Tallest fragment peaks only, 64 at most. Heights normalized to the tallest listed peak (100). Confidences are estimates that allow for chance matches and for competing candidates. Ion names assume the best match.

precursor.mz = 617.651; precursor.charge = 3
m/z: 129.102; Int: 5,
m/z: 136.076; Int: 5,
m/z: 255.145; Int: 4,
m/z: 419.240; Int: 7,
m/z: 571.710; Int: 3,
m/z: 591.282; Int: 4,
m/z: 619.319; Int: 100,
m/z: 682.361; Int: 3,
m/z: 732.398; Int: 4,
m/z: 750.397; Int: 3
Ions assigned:
619.319 b6
419.240 y3
255.145 y2-NH3
732.398 y6
Likeliest peptide: M(ox)ILGTSKADWLAEFPR
ID confidence: weak
Close rivals: n/a

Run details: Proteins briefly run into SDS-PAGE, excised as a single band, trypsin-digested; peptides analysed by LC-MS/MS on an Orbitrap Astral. Sample details: material: biological traces on historical clothing; extract: SDS-PAGE single band, trypsin digest. The digest was prepared with trypsin. Instrument: Orbitrap Astral.